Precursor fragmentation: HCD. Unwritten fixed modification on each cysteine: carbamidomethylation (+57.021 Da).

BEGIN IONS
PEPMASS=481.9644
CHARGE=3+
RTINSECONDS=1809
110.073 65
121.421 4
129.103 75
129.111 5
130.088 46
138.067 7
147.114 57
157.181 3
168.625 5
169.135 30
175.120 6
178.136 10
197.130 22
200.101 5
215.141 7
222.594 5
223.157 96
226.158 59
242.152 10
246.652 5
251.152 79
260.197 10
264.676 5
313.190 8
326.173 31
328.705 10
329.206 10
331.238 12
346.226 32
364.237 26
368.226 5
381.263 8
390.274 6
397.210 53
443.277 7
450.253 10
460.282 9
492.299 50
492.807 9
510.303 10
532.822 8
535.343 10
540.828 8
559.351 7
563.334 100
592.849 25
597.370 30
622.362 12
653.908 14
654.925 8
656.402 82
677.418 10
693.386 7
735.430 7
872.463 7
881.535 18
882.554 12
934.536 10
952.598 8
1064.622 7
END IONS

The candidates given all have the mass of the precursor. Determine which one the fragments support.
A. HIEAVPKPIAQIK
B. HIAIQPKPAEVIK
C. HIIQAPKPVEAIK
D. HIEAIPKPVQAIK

Best fit: C
Matches among the b and y ions: 6 for A, 12 for B, 19 for C and 7 for D.

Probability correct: 0.99
Peaks accounted for: [(110.073, "H immonium"), (129.103, "y1-18"), (130.088, "y1-17"), (147.114, "y1"), (169.135, "internal PV-28"), (197.130, "internal PV"), (223.157, "a2"), (226.158, "internal PK"), (242.152, "internal IQ"), (246.652, "b4^2"), (251.152, "b2"), (260.197, "y2"), (313.190, "internal IQA"), (326.173, "internal PVE"), (328.705, "y6^2"), (331.238, "y3"), (346.226, "b3-18"), (364.237, "b3"), (397.210, "internal PVEA"), (443.277, "b8^2"), (460.282, "y4"), (492.299, "b4"), (492.807, "b9^2"), (535.343, "a5"), (540.828, "y10^2"), (559.351, "y5"), (563.334, "b5"), (592.849, "b11^2"), (597.370, "y11^2"), (622.362, "internal PKPVEA"), (653.908, "y12^2"), (656.402, "y6"), (952.598, "y9")]